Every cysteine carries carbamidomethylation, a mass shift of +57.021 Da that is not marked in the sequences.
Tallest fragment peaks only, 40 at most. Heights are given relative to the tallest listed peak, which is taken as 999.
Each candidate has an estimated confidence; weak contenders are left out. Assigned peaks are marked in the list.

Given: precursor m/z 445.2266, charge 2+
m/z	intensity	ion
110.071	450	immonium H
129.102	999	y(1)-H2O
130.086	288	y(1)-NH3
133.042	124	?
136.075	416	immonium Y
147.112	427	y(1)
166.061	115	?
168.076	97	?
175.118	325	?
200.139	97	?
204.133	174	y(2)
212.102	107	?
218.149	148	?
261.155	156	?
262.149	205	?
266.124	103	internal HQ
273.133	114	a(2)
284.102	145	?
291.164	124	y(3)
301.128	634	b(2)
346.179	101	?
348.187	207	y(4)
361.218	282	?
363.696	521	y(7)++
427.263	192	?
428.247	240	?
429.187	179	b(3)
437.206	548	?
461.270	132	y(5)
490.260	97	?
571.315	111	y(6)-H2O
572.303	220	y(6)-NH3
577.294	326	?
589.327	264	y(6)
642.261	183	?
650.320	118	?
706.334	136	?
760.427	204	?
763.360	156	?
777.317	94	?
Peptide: YHQIGSGK (confidence 0.99)
Mods: none
Molecular formula: C39H60N12O12
Error: -7.5 ppm
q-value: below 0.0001
From protein: Heterogeneous nuclear ribonucleoprotein D-like (HNRNPDL, O14979)
Neutral mass: 888.439 Da
Likely co-fragmented peptide: QGESEVSR, charge 2, m/z 446.21; its peaks: y(1) 175.118, y(2) 262.149, y(3) 361.218, y(4) 490.260, y(5) 577.294, y(6) 706.334

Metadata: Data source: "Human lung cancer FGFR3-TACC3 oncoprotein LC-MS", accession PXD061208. Biological source: Homo sapiens. Protease used: trypsin. MS2 spectra: HCD, acquired on Orbitrap Exploris 480.